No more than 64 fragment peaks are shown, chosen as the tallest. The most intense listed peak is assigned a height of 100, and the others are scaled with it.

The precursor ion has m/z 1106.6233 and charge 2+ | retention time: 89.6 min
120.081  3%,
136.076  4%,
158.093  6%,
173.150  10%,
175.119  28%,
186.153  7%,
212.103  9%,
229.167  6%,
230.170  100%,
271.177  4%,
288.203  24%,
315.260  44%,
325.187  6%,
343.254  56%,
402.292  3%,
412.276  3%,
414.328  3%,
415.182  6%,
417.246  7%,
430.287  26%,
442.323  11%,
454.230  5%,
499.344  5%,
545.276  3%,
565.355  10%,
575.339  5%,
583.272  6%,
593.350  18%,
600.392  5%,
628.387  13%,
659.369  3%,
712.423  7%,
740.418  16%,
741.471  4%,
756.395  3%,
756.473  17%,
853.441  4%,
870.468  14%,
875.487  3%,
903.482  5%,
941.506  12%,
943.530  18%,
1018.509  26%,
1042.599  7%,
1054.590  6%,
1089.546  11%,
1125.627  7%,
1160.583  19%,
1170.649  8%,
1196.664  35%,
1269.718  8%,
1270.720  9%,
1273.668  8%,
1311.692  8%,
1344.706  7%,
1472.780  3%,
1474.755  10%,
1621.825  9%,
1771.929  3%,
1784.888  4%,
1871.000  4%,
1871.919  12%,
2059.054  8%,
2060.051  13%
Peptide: [+229.1629]-IVGELSDVPTTDLLQNLR
Reliability: 99%
Molecular formula: C94[13C]4H167N24[15N]O32; Monoisotopic mass: 2211.2314 Da; Precursor error: +0.3 ppm; Intensity explained: 49%; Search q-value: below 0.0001
Labelled peaks: y1-NH3 158.093, y1 175.119, tag ion 230.170, y2-NH3 271.177, y2 288.203, a1 315.260, b1 343.254, a2 414.328, internal-PTTD 415.182, b2 442.323, b3 499.344, a4 600.392, b4 628.387, b5 741.471, y6 756.473, b7 943.530, b8 1042.599, y10 1170.649, y11 1269.718, y11 iso1 1270.720

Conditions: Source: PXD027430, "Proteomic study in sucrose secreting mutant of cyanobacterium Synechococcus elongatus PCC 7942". Species: Synechococcus elongatus PCC 7942 = FACHB-805. Proteomic analysis of a Synechococcus elongatus PCC 7942 strain engineered for inducible sucrose secretion, to see how sucrose export changes the proteome. Samples were TMT-labelled and pooled, so the single run holds several conditions mixed together. Experimental condition: strain: PCC 7942. The proteins underwent trypsin digestion. Instrument | Q Exactive HF.